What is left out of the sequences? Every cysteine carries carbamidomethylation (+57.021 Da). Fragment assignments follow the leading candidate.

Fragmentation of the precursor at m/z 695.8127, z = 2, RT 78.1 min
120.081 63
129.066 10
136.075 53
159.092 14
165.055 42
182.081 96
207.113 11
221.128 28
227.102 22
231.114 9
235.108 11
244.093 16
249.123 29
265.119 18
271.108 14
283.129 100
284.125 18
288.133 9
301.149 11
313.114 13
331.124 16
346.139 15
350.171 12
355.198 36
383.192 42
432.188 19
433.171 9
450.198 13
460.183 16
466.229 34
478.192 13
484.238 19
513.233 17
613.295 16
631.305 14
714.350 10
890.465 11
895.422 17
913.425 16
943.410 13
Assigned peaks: 182.08 -> y1 +Y; 283.13 -> y2 +T; 913.43 -> y8; 129.07 -> b2 +AG; 244.09 -> b3 +D; 331.12 -> b4 +S; 478.19 -> b5 +F; 265.12 -> y2-H2O; 513.23 -> y4-H2O; 895.42 -> y8-H2O; 313.11 -> b4-H2O; 460.18 -> b5-H2O; 943.41 -> b10-H2O; 450.20 -> a5; 207.11 -> int SF-CO; 221.13 -> int TF-CO; 227.10 -> int PE; 231.11 -> int TF-H2O; 235.11 -> int SF; 249.12 -> int TF; 284.13 -> int PEG; 350.17 -> int TFT; 383.19 -> int PEGV; 484.24 -> int PEGVT; 631.31 -> int PEGVTF; 120.08 -> immonium F; 136.08 -> immonium Y
First choice: AGDSFPEGVTFTY (confidence 99%)
Monoisotopic mass: 1389.6089 Da; Protein: Thioredoxin peroxidase (SMACR_02880, A0A8S8ZX63); Location: 6-18; Organism: Sordaria macrospora; Neutral mass: 1389.611 Da

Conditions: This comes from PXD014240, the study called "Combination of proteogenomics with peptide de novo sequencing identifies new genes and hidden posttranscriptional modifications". The sample derives from Sordaria macrospora. Digestion: trypsin.